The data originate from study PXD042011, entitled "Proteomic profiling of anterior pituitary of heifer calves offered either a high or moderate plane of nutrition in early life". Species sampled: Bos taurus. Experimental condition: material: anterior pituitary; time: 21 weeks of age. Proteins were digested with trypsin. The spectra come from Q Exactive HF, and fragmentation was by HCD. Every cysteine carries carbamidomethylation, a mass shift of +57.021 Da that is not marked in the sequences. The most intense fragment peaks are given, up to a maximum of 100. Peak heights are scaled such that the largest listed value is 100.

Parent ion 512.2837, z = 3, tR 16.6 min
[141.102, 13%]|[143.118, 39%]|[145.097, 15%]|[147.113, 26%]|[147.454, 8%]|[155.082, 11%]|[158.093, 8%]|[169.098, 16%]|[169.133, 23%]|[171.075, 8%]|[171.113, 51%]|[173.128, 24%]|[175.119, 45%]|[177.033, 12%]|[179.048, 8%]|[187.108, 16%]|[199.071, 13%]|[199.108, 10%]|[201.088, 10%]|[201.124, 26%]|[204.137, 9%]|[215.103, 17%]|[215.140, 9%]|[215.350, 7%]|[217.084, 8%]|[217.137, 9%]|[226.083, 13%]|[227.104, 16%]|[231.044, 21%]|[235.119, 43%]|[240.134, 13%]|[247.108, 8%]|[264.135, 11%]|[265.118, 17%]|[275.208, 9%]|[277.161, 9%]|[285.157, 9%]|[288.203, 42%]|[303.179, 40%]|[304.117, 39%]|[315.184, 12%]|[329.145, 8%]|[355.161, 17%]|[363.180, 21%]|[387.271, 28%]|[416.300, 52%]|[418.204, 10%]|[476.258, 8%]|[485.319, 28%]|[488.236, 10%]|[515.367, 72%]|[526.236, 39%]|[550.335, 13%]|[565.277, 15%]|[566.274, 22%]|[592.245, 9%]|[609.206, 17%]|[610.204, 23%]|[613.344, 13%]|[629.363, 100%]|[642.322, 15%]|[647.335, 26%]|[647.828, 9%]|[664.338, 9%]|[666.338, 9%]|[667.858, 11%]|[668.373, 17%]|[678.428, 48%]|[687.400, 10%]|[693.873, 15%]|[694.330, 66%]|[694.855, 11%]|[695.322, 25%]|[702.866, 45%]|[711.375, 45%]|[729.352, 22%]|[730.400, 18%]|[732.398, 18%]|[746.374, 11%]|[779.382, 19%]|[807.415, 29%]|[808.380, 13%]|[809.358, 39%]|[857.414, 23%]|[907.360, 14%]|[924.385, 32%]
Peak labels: 147.113 = y1; 416.300 = y3; 515.367 = y4; 678.428 = y5; 667.858 = y10²⁺; 711.375 = y11²⁺; 201.124 = b2; 729.352 = b6; 857.414 = b7; 694.855 = b11²⁺; 702.866 = y11-NH3²⁺; 235.119 = b4-NH3²⁺; 173.128 = a2
Match: LSERENQYVLRK
Confidence: very strong
Lower-ranked matches: none close
PTMs: none
Chemical formula: C66H111N21O21
Theoretical neutral mass: 1533.8263 Da
Precursor error: +1.9 ppm
Explained intensity: 24%
Backbone bonds with an ion: 7 of 11
Taxon: Bos taurus
Residues whose order the peaks leave open: E3-N6, L10-R11